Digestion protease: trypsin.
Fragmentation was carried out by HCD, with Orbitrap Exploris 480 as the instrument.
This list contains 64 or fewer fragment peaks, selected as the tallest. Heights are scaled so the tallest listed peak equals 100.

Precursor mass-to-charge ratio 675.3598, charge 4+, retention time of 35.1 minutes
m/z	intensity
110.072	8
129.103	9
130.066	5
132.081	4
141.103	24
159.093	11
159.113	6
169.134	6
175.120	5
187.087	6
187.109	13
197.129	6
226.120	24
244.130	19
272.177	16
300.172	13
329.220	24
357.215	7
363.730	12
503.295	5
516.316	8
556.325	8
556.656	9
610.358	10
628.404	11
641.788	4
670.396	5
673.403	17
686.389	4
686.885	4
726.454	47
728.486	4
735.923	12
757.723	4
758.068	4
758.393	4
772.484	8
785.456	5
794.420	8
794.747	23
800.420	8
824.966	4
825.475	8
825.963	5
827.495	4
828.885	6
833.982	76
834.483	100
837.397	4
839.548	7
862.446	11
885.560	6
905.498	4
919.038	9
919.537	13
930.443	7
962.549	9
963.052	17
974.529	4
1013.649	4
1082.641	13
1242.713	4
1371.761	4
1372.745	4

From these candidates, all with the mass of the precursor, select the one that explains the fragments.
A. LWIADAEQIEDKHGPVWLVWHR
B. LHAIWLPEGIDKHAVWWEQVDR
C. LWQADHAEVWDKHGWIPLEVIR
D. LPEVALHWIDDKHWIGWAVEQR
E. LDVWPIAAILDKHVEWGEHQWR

Answer: C
For the b and y ions, the match counts are 4 for A, 2 for B, 15 for C, 2 for D and 2 for E.

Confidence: very strong
Labelled peaks: 110.072: imm. H; 159.093: imm. W; 175.120: y1; 272.177: a2; 300.172: b2; 363.730: y6++; 516.316: y4; 610.358: y10++; 726.454: y6; 757.723: y19+++; 800.420: y20+++; 824.966: y13++; 828.885: b14-NH3++; 837.397: b14++; 839.548: y7; 862.446: y21+++; 930.443: b15++; 974.529: y16++; 1082.641: y9
Probably mixed in: VSGLPVVENDKLVGILTNR (3+, m/z 675.06): 187.109: b2; 244.130: b3; 357.215: b4; 503.295: y4; 673.403: y6; 885.560: y8; 1013.649: y9; 1371.761: y12